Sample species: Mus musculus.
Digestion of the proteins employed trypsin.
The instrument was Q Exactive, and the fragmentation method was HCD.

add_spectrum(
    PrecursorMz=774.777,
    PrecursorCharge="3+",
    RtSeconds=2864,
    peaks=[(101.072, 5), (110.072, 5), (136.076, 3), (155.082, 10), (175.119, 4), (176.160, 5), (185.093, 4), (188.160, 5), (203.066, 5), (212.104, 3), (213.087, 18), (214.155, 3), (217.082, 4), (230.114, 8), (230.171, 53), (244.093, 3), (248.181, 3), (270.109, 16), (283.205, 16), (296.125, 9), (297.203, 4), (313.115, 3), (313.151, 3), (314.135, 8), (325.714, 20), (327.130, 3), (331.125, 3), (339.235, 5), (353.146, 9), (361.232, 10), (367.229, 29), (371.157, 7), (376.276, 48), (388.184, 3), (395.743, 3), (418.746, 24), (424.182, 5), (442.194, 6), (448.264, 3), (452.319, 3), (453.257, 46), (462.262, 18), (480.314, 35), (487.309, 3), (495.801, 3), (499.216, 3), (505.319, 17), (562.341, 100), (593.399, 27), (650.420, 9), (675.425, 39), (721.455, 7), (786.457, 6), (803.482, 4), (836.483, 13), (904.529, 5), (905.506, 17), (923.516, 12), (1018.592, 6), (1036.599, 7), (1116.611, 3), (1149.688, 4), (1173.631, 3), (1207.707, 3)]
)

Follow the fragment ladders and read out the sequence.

Precursor m/z = 774.777, charge = 3+, neutral mass = 2321.309 Da.

y ions in order from the C-terminus, measured from water plus a proton (19.018):
y1 376.276: +357.258 = K(+229.16)
y2 505.319: +129.043 = E
y3 562.341: +57.022 = G
y4 675.425: +113.084 = L/I
y5 803.482: +128.057 = Q
y6 904.529: +101.047 = T
y8 1116.611: +212.082 = perhaps D + P (order unknown)
y9 1173.631: +57.020 = G
From the final y ion to the whole peptide (MH+): 1148.69 = a stretch of undetermined residues

b series, read from the N-terminus, starting from a proton (1.007):
b1 367.229: +366.222 = H with the terminal +229.16
b2 480.314: +113.085 = L/I
b3 593.399: +113.085 = L/I
b4 650.420: +57.021 = G
b5 721.455: +71.035 = A
b6 836.483: +115.028 = D
b7 923.516: +87.033 = S
b8 1036.599: +113.083 = L/I
b9 1149.688: +113.089 = L/I

The steps fix (+229.16)-HLLGADSLLG[212.082]TQLGEK(+229.16), where a mass stands for residues that they leave open. L stands for leucine or isoleucine, which have the same mass.

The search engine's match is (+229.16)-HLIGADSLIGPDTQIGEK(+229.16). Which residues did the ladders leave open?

PD weighs 212.080, for the gap of 212.082.
The whole peptide comes to 2321.300 Da, against 2321.309 measured.

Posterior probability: 99%
Fragment assignments: y3 (562.34), intact tag (230.17), y1 (376.28), b7-H2O²⁺ (453.26), y4 (675.43), b2 (480.31), b1 (367.23), b3 (593.40), b6²⁺ (418.75), b4²⁺ (325.71), b7²⁺ (462.26), int PD (213.09), y2 (505.32), b7-H2O (905.51), int GPD (270.11), b6 (836.48), b7 (923.52), b5²⁺ (361.23), int GP (155.08), b4 (650.42), int PDT-H2O (296.13), int TQ (230.11), int PDT (314.14), b8 (1036.60), b5 (721.46), int GPDT (371.16), y5-NH3 (786.46), b8-H2O (1018.59), int PDTQ (442.19), a1 (339.24), immonium Q (101.07), immonium H (110.07), y6 (904.53), int DS (203.07), b3²⁺ (297.20), b9 (1149.69), y5 (803.48), int PD-CO (185.09), int DT (217.08), y8 (1116.61), int TQ-H2O (212.10), a2 (452.32), int GAD (244.09), y9 (1173.63), y2-H2O (487.31), int GADS (331.13)